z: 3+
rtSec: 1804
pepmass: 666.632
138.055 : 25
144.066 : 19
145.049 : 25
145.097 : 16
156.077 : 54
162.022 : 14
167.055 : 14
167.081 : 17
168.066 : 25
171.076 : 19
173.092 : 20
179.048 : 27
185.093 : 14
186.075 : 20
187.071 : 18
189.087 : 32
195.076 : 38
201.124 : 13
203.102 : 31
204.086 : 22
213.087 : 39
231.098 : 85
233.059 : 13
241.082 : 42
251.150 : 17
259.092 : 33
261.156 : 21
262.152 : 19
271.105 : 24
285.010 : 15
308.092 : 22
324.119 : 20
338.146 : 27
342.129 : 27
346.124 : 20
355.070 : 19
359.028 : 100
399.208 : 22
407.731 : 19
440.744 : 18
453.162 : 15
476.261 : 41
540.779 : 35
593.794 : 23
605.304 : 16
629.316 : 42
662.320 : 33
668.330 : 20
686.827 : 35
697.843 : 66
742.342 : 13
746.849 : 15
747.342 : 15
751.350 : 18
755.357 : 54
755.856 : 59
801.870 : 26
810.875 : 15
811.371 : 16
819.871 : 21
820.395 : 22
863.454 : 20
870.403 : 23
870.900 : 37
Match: EETEDANEEAPLRDRSH, secure, 99%
Formula: C79H124N26O35 | Monoisotopic mass: 1996.8722 Da | Intensity explained: 43% | Bonds covered: 11 of 16 | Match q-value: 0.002 | Protein: Sarcalumenin (SRL, Q86TD4) | Location: 21-37 | Taxon: Homo sapiens | Precursor neutral mass: 1996.874 Da | Residues whose order the peaks leave open: P11-D14, R15-S16
Explained peaks:
| m/z | ion |
|---|---|
| 156.077 | y1 |
| 231.098 | a2 |
| 241.082 | b2-H2O |
| 259.092 | b2 |
| 342.129 | b3-H2O |
| 346.124 | int. TED |
| 399.208 | y3 |
| 440.744 | y7²⁺ |
| 476.261 | y8²⁺ |
| 540.779 | y9²⁺ |
| 605.304 | y10²⁺ |
| 662.320 | y11²⁺ |
| 697.843 | y12²⁺ |
| 746.849 | y13-NH3²⁺ |
| 755.357 | y13²⁺ |
| 755.856 | y13²⁺ isotope |
| 810.875 | y14-H2O²⁺ |
| 811.371 | y14-NH3²⁺ |
| 819.871 | y14²⁺ |
| 863.454 | y7-NH3 |
| 870.403 | y15²⁺ |
| 870.900 | y15²⁺ isotope |

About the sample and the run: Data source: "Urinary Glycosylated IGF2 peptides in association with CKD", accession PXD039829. The origin of the sample is Homo sapiens. Data were acquired on peptides that had not been treated with a protease.